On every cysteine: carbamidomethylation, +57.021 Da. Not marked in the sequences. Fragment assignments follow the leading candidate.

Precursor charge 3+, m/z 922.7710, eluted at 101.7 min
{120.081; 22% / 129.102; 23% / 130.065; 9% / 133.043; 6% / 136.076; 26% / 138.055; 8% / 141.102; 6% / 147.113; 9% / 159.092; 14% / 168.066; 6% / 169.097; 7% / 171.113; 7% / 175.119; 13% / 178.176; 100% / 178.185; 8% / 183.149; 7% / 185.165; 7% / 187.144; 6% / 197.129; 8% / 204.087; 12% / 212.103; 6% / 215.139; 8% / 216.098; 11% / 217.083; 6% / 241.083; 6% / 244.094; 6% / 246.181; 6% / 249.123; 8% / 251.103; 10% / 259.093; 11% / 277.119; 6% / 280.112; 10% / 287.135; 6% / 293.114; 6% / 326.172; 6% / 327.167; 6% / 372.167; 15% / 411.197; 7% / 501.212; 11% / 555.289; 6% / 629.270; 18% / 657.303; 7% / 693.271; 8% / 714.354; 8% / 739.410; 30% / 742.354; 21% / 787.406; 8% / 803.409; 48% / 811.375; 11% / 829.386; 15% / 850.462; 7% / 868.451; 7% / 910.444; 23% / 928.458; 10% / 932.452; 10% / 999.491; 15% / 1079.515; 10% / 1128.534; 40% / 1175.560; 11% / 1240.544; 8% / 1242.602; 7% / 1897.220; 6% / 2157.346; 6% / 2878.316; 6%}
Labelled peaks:
m/z 120.081: imm. F
m/z 129.102: y1-H2O
m/z 133.043: imm. C(cam)
m/z 136.076: imm. Y
m/z 147.113: y1
m/z 246.181: y2
m/z 287.135: TNA internal
m/z 372.167: b3
m/z 411.197: PANQ internal
m/z 501.212: b4
m/z 629.270: b5
m/z 657.303: PANQM[Oxidation]V internal
m/z 714.354: a6
m/z 739.410: y7-CH4SO
m/z 742.354: b6
m/z 803.409: y7
m/z 811.375: b7-H2O
m/z 829.386: b7
m/z 868.451: y8-CH4SO
m/z 910.444: b8-H2O
m/z 928.458: b8
m/z 932.452: y8
m/z 999.491: b9
m/z 1079.515: y9
m/z 1128.534: b10
m/z 1175.560: y10-CH4SO
First choice: AYHEQLSVAEITNACFEPANQM[Oxidation]VK 0.70

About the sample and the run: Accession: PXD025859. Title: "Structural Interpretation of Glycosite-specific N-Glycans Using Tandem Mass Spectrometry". Recorded for this sample: organism: Mus musculus; material: brain; treatment: hexosaminidase. Digest: trypsin. MS instrument: Orbitrap Fusion Lumos | fragmentation: HCD.